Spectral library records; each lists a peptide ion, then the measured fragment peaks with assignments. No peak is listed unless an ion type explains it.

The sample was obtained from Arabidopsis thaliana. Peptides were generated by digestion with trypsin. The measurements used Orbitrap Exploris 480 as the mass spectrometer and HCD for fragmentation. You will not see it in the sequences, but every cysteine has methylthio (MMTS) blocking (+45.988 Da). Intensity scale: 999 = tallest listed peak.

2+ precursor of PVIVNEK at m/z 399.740
169.134;999 a2
602.353;663 y5
701.422;401 y6
197.129;391 b2
129.103;378 y1-H2O
390.200;336 y3
489.268;335 y4
147.113;322 y1
130.087;146 y1-NH3
276.156;129 y2
373.175;95 y3-NH3
327.204;89 IVN internal
310.214;87 b3
258.146;84 y2-H2O
343.164;67 VNE internal
456.246;45 IVNE internal
472.242;38 y4-NH3
409.280;29 b4
684.391;27 y6-NH3
Confidence in the match: very high

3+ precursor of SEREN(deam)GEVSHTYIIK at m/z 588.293
147.113;999 y1
803.319;818 b7
614.267;799 b11(2+)
130.087;783 y1-NH3
129.103;736 y1-H2O
605.262;689 b11-H2O(2+)
695.799;663 b12(2+)
686.793;631 b12-H2O(2+)
752.341;409 b13(2+)
617.254;361 b5
989.420;306 b9
563.744;281 b10(2+)
260.198;261 y2
674.281;241 b6
637.393;240 y5
902.388;218 b8
774.453;195 y6
554.738;177 b10-H2O(2+)
387.730;168 y6(2+)
582.289;166 p-H2O(3+)
971.411;140 b9-H2O
431.247;127 y7(2+)
743.337;123 b13-H2O(2+)
775.326;115 a7
536.345;95 y4
874.391;92 a8
225.099;88 SH internal
265.119;83 TY internal
489.209;80 SHTY internal
515.263;75 HTYI internal
136.076;74 Imm-Y
189.087;70 a2
378.203;67 TYI internal
573.812;64 y10(2+)
480.780;63 y8(2+)
961.431;61 a9
502.227;57 b4
422.241;56 y7-H2O(2+)
Confidence in the match: very high

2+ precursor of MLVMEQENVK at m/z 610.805
217.137;999 a2
245.132;582 b2
877.410;552 y7
976.479;449 y8
746.369;265 y6
344.201;117 b3
617.325;101 y5
203.122;95 VM-CO internal
360.225;85 y3
1089.563;84 y9
489.268;82 y4
185.165;63 LV-CO internal
147.113;55 y1
728.359;42 y6-H2O
231.117;36 VM internal
258.109;35 EQ internal
389.150;29 MEQ internal
213.160;28 LV internal
372.153;28 QEN internal
518.193;27 MEQE internal
129.103;26 y1-H2O
860.383;26 y7-NH3
130.087;26 y1-NH3
261.091;25 ME internal
959.456;24 y8-NH3
599.315;24 y5-H2O
439.208;23 y7(2+)
246.181;22 y2
343.198;22 y3-NH3
729.348;21 y6-NH3
471.257;18 y4-H2O
958.472;18 y8-H2O
240.099;17 EQ-H2O internal
488.219;16 VMEQ internal
501.196;16 EQEN internal
360.160;12 VME internal
387.152;11 EQE internal
214.119;11 NV internal
471.219;11 QENV internal
369.141;11 EQE-H2O internal
Confidence in the match: very high

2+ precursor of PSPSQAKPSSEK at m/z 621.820
529.779;999 y10(2+)
547.273;341 y5
573.295;314 y11(2+)
1058.550;297 y10
157.098;275 a2
185.092;275 b2
961.497;200 y9
746.406;167 y7
481.253;150 y9(2+)
520.773;108 y10-H2O(2+)
675.368;100 y6
129.103;90 y1-H2O
147.113;90 y1
1145.584;79 y11
512.285;79 PSQAK internal
874.466;78 y8
384.188;74 PSQA internal
313.152;62 PSQ internal
167.082;55 b2-H2O
857.443;48 y8-NH3
696.368;48 b7
564.288;45 y11-H2O(2+)
612.815;44 p-H2O(2+)
130.087;43 y1-NH3
295.141;42 PSQ-H2O internal
437.736;42 y8(2+)
529.263;32 y5-H2O
429.224;29 y8-NH3(2+)
363.188;29 y3
568.275;28 b6
428.731;27 y8-H2O(2+)
472.247;26 y9-H2O(2+)
258.146;23 y2-H2O
276.156;22 y2
1040.535;20 y10-H2O
1096.533;20 b11
400.183;20 SPSQ internal
401.167;20 PSSE internal
254.114;18 SPS-H2O internal
943.490;18 y9-H2O
856.459;16 y8-H2O
450.219;15 y4
369.178;15 b4
657.360;15 y6-H2O
272.124;13 SPS internal
Confidence in the match: very high

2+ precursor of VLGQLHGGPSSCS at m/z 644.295
185.165;999 a2
1075.432;605 y11
213.160;324 b2
1015.535;240 b11-H2O
255.048;234 y2
777.267;179 y8
762.427;164 b8
237.037;153 y2-H2O
1033.546;140 b11
1188.515;131 y12
436.230;112 GQLH internal
928.500;89 b10-H2O
648.385;86 b6
890.347;84 y9
946.513;84 b10
526.165;58 y5
705.406;54 b7
1057.422;49 y11-H2O
299.172;45 LGQ internal
1005.552;43 a11
398.240;43 b4
620.391;43 a6
640.208;42 y7
270.182;36 b3
186.088;32 GQ internal
508.269;28 b11-H2O(2+)
Confidence in the match: very high